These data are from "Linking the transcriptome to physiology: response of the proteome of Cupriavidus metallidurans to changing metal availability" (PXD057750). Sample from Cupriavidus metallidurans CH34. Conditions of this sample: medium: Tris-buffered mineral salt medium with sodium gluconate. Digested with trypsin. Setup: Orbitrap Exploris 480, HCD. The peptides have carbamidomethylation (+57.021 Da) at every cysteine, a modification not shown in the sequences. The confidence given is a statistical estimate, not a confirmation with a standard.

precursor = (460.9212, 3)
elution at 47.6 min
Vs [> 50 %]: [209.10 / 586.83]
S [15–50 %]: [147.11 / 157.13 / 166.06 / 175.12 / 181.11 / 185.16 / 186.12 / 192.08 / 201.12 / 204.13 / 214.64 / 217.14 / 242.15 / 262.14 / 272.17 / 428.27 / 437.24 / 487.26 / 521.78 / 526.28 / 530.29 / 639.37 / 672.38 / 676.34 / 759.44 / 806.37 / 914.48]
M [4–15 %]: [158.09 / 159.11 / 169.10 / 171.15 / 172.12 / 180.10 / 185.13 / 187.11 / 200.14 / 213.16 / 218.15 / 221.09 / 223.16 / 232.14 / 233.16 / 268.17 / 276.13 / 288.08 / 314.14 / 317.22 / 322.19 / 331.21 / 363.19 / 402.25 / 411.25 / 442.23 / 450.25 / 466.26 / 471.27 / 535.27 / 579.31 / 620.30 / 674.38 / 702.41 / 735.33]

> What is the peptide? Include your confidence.
AHLQFQLDRPR (prob. 0.99)

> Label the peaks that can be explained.
* 158.09 = y1-NH3
* 175.12 = y1
* 181.11 = a2
* 209.10 = b2
* 214.64 = y3++
* 242.15 = int. LQ
* 272.17 = y2
* 276.13 = int. QF
* 322.19 = b3
* 411.25 = y3-NH3
* 428.27 = y3
* 437.24 = y10+++
* 450.25 = b4
* 466.26 = y7++
* 521.78 = y8-NH3++
* 526.28 = y4-NH3
* 530.29 = y8++
* 586.83 = y9++
* 914.48 = y7-NH3